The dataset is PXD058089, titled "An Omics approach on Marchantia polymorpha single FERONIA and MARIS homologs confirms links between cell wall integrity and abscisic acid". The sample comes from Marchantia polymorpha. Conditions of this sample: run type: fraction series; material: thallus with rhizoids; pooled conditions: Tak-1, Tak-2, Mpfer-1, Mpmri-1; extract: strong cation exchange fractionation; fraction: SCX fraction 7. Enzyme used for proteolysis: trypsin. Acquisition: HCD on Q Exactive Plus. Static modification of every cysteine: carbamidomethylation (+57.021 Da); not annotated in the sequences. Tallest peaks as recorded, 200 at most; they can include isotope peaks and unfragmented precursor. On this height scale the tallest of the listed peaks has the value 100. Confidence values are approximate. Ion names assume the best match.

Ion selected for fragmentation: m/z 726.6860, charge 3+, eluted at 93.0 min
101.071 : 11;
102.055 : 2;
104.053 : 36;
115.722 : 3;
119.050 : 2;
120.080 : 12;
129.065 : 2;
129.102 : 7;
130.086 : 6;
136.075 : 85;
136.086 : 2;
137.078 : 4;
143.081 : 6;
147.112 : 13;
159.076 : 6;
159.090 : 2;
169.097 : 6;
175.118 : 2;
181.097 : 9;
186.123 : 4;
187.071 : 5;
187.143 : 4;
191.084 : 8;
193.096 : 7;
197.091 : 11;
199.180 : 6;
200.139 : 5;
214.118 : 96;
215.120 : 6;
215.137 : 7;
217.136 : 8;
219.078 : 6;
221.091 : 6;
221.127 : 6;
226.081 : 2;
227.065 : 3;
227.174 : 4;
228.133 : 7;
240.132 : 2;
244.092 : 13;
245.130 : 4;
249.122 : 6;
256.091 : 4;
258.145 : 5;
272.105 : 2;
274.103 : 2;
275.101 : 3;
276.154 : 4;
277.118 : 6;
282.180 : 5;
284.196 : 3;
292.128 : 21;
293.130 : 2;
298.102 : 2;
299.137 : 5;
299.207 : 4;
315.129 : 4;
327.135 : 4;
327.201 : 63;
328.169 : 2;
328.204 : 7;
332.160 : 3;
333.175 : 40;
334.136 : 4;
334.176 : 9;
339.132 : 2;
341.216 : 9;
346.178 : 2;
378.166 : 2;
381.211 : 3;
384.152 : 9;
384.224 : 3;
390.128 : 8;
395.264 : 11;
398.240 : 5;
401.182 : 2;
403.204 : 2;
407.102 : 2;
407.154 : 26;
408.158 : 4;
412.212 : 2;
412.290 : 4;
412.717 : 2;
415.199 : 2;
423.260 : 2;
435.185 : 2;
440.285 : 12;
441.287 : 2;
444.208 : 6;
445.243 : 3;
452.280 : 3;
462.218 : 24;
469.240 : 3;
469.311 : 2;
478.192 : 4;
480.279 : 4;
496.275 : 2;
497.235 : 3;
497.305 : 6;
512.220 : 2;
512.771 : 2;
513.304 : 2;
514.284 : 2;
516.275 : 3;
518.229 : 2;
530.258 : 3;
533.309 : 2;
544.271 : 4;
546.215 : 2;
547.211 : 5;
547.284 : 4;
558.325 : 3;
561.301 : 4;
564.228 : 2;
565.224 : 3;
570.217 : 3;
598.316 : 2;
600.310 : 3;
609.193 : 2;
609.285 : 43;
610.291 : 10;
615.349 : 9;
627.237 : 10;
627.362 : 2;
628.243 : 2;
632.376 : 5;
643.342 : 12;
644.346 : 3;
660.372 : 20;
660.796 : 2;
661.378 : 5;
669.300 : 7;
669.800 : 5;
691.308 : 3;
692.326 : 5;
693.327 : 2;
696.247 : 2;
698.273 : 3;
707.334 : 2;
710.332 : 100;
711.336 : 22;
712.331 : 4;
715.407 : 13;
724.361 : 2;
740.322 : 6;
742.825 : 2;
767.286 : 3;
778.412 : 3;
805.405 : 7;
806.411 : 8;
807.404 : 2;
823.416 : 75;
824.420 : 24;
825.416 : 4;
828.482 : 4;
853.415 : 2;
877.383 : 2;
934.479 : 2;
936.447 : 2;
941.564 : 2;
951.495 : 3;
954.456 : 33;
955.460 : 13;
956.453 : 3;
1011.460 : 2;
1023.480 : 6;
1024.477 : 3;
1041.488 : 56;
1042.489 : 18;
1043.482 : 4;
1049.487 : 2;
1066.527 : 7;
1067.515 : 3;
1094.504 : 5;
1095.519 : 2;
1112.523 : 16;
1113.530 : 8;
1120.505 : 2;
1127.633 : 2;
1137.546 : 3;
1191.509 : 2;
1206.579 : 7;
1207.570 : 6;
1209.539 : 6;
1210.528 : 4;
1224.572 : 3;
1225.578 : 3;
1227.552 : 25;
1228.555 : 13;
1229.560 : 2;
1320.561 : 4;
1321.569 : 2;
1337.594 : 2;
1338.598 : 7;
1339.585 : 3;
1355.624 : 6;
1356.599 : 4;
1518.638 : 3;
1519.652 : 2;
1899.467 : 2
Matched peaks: 101.071 Imm-Q, 102.055 Imm-E, 104.053 Imm-M, 120.080 Imm-F, 129.102 y1-H2O+, 130.086 y1-NH3+, 136.075 Imm-Y, 137.078 Imm-Y M+1, 147.112 y1+, 159.076 internal AS, 186.123 a2+, 187.071 internal DA, 187.143 internal LT-CO, 191.084 internal SM-CO, 193.096 internal GY-CO, 197.091 b2-NH3+, 199.180 internal LL-CO, 200.139 internal NL-CO, 214.118 b2+, 215.120 b2+ M+1, 215.137 internal LT, 217.136 internal ML-CO, 219.078 internal SM, 221.091 internal GY, 221.127 internal TF-CO, 227.174 internal LL, 228.133 internal NL, 244.092 internal QD, 245.130 internal ML, 249.122 internal TF, 256.091 internal DAS-H2O, 258.145 y2-H2O+, 274.103 internal DAS, 276.154 y2+, 277.118 internal FE, 284.196 internal LLG, 292.128 internal YQ, 293.130 internal YQ M+1, 299.137 internal YY-CO, 299.207 a3+, 315.129 internal QDA, 327.135 internal YY, 327.201 b3+, 328.169 internal MLT-H2O, 328.204 b3+ M+1, 332.160 internal SML, 333.175 y3+, 334.136 internal FEG, 334.176 internal LGY, 341.216 internal NLL, 346.178 internal MLT, 378.166 internal TFE, 384.152 internal GYY, 398.240 internal NLLG, 403.204 y7-H2O++, 407.154 internal YQD, 408.158 internal YQD M+1, 412.212 y7++, 412.290 a4+, 412.717 y7++ M+1, 423.260 b4-NH3+, 435.185 internal TFEG, 440.285 b4+, 441.287 b4+ M+1, 444.208 y4-H2O+, 462.218 y4+, 469.311 a5+, 478.192 internal YQDA, 480.279 b5-NH3+, 497.235 internal LGYY, 497.305 b5+, 570.217 internal YYQD, 609.285 y5+, 610.291 y5+ M+1, 632.376 a6+, 643.342 b6-NH3+, 644.346 b6-NH3+ M+1, 660.372 b6+, 661.378 b6+ M+1, 669.300 y12-H2O++, 669.800 y12-H2O++ M+1, 692.326 y6-H2O+, 693.327 y6-H2O+ M+1, 710.332 y6+, 711.336 y6+ M+1, 805.405 y7-H2O+, 806.411 b7-NH3+, 823.416 y7+, 824.420 y7+ M+1, 825.416 y7+ M+2, 936.447 y8-H2O+, 951.495 b8+, 954.456 y8+, 955.460 y8+ M+1, 1023.480 y9-H2O+, 1024.477 y9-H2O+ M+1, 1041.488 y9+, 1042.489 y9+ M+1, 1049.487 b9-NH3+, 1094.504 y10-H2O+, 1112.523 y10+, 1113.530 y10+ M+1, 1137.546 b10+, 1206.579 b11-H2O+, 1209.539 y11-H2O+, 1227.552 y11+, 1228.555 y11+ M+1, 1229.560 y11+ M+2, 1338.598 b12-NH3+, 1355.624 b12+
Best hit: VNLLGYYQDASMLTFEGEK
Confidence in the match: 0.99
Molecular formula: C98H148N22O32S
Calculated mass: 2177.0351 Da
Intensity explained: 82%
Cleavages seen: 16 of 18
Observed mass: 2177.036 Da
Order not shown by the fragments: V1-N2, Y7-Q8